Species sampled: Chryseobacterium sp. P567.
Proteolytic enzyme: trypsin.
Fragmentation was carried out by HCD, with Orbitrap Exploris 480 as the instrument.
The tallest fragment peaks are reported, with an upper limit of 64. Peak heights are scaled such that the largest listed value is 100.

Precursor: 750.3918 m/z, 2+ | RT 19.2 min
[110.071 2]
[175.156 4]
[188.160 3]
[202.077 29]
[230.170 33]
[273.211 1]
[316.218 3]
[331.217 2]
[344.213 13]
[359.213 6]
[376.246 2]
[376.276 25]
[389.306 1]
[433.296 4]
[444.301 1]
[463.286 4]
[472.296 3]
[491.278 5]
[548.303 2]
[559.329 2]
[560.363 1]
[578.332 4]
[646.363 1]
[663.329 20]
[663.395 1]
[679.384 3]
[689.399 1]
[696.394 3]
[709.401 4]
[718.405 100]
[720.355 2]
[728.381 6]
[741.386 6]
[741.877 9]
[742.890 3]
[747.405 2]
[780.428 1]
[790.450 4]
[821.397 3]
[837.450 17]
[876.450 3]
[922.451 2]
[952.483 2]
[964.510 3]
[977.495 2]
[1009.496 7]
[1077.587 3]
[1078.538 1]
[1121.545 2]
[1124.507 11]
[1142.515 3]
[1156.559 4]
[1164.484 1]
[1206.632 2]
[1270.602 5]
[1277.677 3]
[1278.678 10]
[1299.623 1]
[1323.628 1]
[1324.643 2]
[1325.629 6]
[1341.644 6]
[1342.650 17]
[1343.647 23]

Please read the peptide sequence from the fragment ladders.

In neutral form, the 2+ precursor at m/z 750.3918 has a mass of 1498.769 Da.

In the y series, reading runs from the C-terminus and begins at water plus a proton (19.018):
y1 376.276: +357.258 = K(+229.16)
y3 578.332: +202.056 = a mass that would fit D + S
y4 679.384: +101.052 = T
y5 780.428: +101.044 = T
y6 837.450: +57.022 = G
y7 952.483: +115.033 = D
y9 1156.559: +204.076 = a mass that would fit F + G, or G + M(+15.99)
Subtract the last y ion from the whole peptide (MH+): 343.22 = N with the terminal +229.16

The b series goes from the N-terminus, and its starting value is a proton (1.007):
b1 344.213: +343.206 = N with the terminal +229.16
b2 491.278: +147.065 = F
b3 548.303: +57.025 = G
b4 663.329: +115.026 = D
b5 720.355: +57.026 = G
b6 821.397: +101.042 = T
b7 922.451: +101.054 = T
b9 1124.507: +202.056 = a mass that would fit D + S
Taking water and the last b ion from MH+ leaves 357.26 = K(+229.16)

These singly charged ions give only part of the sequence: (+229.16)-NFGDGTT[202.056]K(+229.16).

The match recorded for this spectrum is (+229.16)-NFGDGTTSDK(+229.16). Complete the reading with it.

- SD: calculated 202.059, observed 202.056
Total: 1498.767 Da calculated, 1498.769 Da from the precursor.

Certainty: 99%
Assigned peaks:
mz,ion
376.276,y1
578.332,y3
679.384,y4
780.428,y5
837.450,y6
952.483,y7
1156.559,y9
344.213,b1
491.278,b2
548.303,b3
663.329,b4
720.355,b5
821.397,b6
922.451,b7
1124.507,b9
316.218,a1
463.286,a2
741.386,p-H2O 2+
741.877,p-NH3 2+
230.170,tag ion